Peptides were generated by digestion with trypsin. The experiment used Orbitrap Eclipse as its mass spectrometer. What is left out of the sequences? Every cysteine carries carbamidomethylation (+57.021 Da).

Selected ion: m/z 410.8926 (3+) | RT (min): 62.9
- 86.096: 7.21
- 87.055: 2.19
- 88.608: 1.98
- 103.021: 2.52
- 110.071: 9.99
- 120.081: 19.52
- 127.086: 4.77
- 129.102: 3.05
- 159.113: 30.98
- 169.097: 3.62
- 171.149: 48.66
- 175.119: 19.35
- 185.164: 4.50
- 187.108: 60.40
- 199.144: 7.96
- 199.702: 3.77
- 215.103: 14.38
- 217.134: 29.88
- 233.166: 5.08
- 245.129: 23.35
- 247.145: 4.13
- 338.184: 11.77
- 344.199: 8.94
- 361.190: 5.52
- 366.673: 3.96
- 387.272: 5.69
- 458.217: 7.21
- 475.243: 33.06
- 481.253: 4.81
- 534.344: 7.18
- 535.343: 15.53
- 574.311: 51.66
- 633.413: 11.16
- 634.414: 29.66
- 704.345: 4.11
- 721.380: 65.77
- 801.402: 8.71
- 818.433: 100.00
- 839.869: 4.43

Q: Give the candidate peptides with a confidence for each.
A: VVDVPFVHYR
P(correct): 99%

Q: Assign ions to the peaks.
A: 175.119 = y1 | 338.184 = y2 | 475.243 = y3 | 574.311 = y4 | 721.380 = y5 | 361.190 = y5(2+) | 818.433 = y6 | 199.144 = b2 | 458.217 = y3-NH3 | 801.402 = y6-NH3 | 171.149 = a2 | 187.108 = internal-VD-CO | 215.103 = internal-VD | 217.134 = internal-PF-CO | 245.129 = internal-PF | 247.145 = internal-FV | 344.199 = internal-VPF | 110.071 = imm(H) | 120.081 = imm(F)

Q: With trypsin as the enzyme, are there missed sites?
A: No, none.

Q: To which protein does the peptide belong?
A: Alveolin domain containing intermediate filament IMC12 (IMC12, A0A125YQN0), residues 37 to 46.

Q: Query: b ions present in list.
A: b2.